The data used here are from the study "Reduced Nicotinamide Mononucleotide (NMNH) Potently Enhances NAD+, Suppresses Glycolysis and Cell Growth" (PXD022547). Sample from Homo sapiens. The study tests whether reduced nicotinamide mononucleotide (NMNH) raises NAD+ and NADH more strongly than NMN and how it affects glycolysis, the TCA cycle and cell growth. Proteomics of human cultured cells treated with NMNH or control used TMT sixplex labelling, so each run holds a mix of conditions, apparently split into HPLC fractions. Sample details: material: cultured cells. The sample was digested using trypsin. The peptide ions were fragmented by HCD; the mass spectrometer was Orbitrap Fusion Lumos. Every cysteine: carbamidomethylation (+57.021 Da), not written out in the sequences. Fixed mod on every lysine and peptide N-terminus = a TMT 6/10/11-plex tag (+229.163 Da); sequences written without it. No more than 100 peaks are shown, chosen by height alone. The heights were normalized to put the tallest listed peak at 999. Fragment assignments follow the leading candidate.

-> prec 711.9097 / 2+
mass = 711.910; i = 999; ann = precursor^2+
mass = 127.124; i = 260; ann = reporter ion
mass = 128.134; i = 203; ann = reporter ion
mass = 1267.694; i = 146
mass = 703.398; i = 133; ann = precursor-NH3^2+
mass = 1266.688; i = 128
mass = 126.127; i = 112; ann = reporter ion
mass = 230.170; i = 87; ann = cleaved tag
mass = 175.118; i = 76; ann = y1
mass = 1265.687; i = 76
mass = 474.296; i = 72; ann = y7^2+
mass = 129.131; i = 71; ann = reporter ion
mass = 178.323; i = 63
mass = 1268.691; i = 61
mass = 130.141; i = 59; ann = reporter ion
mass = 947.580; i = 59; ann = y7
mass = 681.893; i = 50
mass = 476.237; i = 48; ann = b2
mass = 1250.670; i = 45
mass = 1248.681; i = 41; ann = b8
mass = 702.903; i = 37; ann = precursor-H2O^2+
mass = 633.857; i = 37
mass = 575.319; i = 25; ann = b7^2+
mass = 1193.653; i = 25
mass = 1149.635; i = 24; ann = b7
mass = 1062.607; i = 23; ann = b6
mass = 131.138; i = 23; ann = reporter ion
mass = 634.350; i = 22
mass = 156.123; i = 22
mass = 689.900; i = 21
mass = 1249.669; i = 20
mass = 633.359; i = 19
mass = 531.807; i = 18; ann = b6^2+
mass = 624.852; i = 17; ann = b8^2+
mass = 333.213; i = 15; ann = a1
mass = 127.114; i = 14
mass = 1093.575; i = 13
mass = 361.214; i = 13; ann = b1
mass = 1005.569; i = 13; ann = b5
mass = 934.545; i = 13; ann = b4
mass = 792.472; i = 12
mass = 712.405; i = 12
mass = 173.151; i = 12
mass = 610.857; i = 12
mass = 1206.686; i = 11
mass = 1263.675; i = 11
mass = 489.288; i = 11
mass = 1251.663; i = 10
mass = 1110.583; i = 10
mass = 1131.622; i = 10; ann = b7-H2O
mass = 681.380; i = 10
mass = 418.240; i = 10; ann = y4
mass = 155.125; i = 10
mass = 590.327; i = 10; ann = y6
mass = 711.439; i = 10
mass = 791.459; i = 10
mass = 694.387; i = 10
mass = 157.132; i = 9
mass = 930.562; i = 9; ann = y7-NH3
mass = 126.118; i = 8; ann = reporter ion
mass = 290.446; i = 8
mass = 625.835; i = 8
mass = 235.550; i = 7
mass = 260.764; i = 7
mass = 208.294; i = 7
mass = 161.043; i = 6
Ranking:
- MDKTAGSVR (prob. 0.99)
Modifications: only the fixed ones | Mass error: -1.3 ppm | Intensity explained: 72% | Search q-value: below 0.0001 | From protein: Nuclear factor NF-kappa-B p100 subunit (NFKB2, Q00653) | Protein positions: 233-241